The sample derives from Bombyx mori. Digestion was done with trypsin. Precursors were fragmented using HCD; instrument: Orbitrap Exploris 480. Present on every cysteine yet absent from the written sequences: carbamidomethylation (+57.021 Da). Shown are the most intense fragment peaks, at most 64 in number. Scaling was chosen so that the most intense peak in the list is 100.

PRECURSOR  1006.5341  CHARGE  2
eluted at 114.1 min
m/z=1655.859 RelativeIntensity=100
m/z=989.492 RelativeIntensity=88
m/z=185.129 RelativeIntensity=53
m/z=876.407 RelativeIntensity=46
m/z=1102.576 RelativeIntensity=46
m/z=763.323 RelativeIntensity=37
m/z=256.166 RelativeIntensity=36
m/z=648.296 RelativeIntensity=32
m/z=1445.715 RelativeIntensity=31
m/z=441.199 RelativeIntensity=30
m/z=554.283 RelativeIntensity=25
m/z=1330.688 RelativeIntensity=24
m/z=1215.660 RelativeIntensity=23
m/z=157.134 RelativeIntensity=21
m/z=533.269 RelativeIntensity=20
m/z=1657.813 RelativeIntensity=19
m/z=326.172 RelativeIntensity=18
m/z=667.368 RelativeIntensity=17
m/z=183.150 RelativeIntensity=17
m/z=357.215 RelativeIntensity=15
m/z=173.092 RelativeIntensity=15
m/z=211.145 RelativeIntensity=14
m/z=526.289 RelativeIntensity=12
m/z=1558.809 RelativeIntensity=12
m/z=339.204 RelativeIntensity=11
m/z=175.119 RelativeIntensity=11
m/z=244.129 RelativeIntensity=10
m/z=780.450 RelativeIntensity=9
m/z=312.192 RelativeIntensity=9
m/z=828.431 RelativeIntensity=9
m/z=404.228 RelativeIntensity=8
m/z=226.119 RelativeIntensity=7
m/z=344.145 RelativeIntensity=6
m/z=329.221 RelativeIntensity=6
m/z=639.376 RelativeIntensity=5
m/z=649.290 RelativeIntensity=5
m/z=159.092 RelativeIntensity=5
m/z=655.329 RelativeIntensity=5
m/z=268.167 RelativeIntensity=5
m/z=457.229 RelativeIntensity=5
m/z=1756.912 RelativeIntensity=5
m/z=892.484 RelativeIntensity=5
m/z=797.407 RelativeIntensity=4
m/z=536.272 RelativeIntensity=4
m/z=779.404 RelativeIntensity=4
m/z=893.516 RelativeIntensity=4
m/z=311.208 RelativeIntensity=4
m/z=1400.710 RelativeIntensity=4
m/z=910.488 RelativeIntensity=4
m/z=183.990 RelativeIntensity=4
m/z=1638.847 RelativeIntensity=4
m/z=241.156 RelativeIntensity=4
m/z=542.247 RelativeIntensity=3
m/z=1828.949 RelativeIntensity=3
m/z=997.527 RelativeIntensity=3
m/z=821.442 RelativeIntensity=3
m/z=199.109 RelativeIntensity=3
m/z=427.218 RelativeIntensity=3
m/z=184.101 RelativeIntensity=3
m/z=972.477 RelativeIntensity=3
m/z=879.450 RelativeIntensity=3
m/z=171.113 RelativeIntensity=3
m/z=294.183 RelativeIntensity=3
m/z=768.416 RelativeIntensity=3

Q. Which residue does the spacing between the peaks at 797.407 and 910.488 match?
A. The difference is 113.081, which corresponds to leucine or isoleucine (L/I), residue mass 113.084.

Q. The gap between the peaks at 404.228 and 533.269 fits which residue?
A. Taking the difference yields 129.041, in agreement with glutamate (E), residue mass 129.043.

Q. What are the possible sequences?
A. LAATPLDDLILLDDETQR [secure]

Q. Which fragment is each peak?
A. a2 (157.134); internal-TP-CO (171.113); internal-AT (173.092); y1 (175.119); internal-PL-CO (183.150); b2 (185.129); internal-TP (199.109); internal-PL (211.145); internal-AAT-H2O (226.119); internal-AAT (244.129); b3 (256.166); internal-TPL-H2O (294.183); internal-TPL (312.192); internal-PLD (326.172); a4 (329.221); b4-H2O (339.204); internal-LDD (344.145); b4 (357.215); y3 (404.228); internal-TPLD (427.218); internal-PLDD (441.199); internal-LDDL (457.229); y4 (533.269); internal-PLDDL (554.283); y5 (648.296); internal-PLDDLI (667.368); y6 (763.323); b8 (797.407); y14++ (828.431); y7 (876.407); b9-H2O (892.484); b9 (910.488); y8 (989.492); p-H2O++ (997.527); y9 (1102.576); y10 (1215.660); y11 (1330.688); y12 (1445.715); y13 (1558.809); y14 (1655.859); y15 (1756.912)

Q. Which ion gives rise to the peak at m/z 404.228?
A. Ion: y3. m/z: 404.228. Corresponds to the last 3 residues (TQR), charge 1+.

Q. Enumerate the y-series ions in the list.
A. y1, y3, y4, y5, y6, y7, y8, y9, y10, y11, y12, y13, y14 and y15.